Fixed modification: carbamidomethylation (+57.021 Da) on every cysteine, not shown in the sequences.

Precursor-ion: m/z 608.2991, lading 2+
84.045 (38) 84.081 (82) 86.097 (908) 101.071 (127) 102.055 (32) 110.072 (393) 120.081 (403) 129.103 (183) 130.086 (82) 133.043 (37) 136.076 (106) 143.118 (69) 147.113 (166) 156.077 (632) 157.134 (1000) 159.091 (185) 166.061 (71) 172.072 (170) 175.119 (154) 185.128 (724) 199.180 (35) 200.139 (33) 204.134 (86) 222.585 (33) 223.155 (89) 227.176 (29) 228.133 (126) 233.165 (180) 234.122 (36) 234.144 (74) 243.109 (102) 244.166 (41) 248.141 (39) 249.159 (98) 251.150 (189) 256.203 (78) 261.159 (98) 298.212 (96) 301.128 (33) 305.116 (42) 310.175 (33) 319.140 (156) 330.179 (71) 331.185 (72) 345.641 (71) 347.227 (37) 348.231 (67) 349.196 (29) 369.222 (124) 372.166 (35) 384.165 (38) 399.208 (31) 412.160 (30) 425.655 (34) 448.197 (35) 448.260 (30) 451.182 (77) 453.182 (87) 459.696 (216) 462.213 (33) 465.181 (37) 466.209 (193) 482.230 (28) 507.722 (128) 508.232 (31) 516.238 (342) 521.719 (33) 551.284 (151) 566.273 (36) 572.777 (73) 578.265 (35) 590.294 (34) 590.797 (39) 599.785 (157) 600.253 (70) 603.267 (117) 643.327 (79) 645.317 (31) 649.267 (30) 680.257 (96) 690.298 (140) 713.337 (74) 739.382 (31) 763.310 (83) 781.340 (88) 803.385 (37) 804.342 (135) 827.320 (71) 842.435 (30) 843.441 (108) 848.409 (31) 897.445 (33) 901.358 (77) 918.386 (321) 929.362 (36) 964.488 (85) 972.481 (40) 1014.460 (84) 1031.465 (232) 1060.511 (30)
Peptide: ALLNNSHFYH, very strong, 99%
Precursor error: +0.3 ppm | Explained intensity: 59% | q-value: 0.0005 | Cleavage: one end was not made by the enzyme | Order not shown by the fragments: none
Peak annotations: 86.10 L/I immonium; 110.07 H immonium; 120.08 F immonium; 136.08 Y immonium; 156.08 y1; 157.13 a2; 185.13 b2; 199.18 LL-CO internal; 200.14 LN-CO internal; 227.18 LL internal; 228.13 LN internal; 298.21 b3; 301.13 y2-H2O; 319.14 y2; 372.17 SHF internal; 448.20 y3-H2O; 451.18 y7-NH3++; 453.18 NNSH internal; 459.70 y7++; 466.21 y3; 507.72 y8-NH3++; 516.24 y8++; 572.78 y9++; 599.79 p-NH3++; 603.27 y4; 690.30 y5; 804.34 y6; 901.36 y7-NH3; 918.39 y7; 1031.47 y8; 1060.51 b9

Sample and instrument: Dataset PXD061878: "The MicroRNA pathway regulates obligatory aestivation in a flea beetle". Sample origin: Psylliodes chrysocephalus. Sample details: material: whole body, adult females (pool of 4). Protein digestion was performed with trypsin. Spectra from Q Exactive, fragmentation method HCD.